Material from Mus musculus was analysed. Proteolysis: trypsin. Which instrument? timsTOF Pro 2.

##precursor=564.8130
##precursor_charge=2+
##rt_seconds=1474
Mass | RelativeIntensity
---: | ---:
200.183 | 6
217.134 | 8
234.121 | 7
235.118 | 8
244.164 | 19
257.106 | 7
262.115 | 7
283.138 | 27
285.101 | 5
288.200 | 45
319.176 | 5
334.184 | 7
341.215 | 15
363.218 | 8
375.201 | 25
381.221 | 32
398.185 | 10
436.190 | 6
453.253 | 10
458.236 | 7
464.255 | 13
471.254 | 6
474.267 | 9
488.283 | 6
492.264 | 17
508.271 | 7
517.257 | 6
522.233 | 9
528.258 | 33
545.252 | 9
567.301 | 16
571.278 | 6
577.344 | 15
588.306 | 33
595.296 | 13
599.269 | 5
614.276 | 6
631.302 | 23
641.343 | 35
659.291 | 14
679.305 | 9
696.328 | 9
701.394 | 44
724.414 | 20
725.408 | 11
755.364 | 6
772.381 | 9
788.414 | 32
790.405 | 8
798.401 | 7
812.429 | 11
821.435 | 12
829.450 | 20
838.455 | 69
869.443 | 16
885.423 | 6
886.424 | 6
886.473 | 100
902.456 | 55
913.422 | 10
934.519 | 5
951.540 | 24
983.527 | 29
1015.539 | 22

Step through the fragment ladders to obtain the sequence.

The precursor ion at m/z 564.8130 carries charge 2+, so its neutral mass is 1127.611 Da.

y-ion series, C-terminus onward, starting at 19.018 (water plus a proton):
y2 244.164: +225.146 = possibly K + P (order not shown)
y3 381.221: +137.057 = H
y4 528.258: +147.037 = M(+15.99)
y5 641.343: +113.085 = L/I
y6 788.414: +147.071 = F
y7 902.456: +114.042 = N
y8 1015.539: +113.083 = L/I
Intact peptide (MH+) less the final y ion: 113.08 = L/I

b series, reading in from the N-terminus, initial value a proton (1.007):
b 341.215: +340.208 = an unread stretch
b 488.283: +147.068 = F

Reading, N- to C-terminus: LLNFLM[Oxidation]H[225.146] (unresolved stretches are given as masses). L is written for L/I.

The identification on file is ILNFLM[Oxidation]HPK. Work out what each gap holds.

225.146 = PK (calculated 225.148)
The peptide's calculated mass is 1127.616 Da.

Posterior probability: 99%
Fragment ions:
ion	m/z
y2	244.16
b3	341.22
int LNF	375.20
y3	381.22
int LM[Oxidation]H	398.19
b4-NH3	471.25
b4	488.28
y8 2+	508.27
int NFLM[Oxidation]	522.23
y4	528.26
int FLM[Oxidation]H	545.25
y5-CH4SO	577.34
y5	641.34
y6-CH4SO	724.41
y6	788.41
y7-CH4SO	838.46
y7-NH3	885.42
y7-NH3 isotope	886.42
y7	902.46
y8-CH4SO	951.54
y8	1015.54